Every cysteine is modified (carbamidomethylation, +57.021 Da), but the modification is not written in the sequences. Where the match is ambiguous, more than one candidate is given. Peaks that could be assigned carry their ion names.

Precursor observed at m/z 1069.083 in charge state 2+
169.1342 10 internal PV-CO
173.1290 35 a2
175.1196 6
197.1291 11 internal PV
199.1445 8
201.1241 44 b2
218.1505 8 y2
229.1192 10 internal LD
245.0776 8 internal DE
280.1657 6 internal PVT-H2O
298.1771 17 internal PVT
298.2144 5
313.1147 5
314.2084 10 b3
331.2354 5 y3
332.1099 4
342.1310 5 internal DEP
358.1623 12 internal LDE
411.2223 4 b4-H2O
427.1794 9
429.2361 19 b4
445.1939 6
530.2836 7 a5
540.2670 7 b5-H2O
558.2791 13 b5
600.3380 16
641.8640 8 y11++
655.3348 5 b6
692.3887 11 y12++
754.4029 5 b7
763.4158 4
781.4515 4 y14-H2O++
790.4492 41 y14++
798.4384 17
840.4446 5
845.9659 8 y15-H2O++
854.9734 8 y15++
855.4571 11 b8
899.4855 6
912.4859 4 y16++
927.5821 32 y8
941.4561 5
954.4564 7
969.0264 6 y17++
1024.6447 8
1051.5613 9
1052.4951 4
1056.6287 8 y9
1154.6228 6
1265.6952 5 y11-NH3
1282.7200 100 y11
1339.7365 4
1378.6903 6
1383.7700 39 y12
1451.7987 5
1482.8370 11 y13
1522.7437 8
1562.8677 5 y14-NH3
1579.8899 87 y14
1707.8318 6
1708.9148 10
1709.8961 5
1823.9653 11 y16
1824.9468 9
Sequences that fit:
1. SLLDEPVTPEEPRPFVLAK: 99%
Modified residues: none
Matched intensity: 78%
Cleavages seen: 11 of 18
Precursor neutral mass: 2136.151 Da
Residues the ladder does not order: S1-L2, P9-E10, P12-V16, A18-K19

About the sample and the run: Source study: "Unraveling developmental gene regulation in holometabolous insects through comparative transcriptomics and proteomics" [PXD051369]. Derived from Bombyx mori. The sample: material: whole animal; time: pupa, day 3 post-pupation; stage: pupa. Protease used: trypsin. Fragmentation: HCD; instrument: Orbitrap Exploris 480.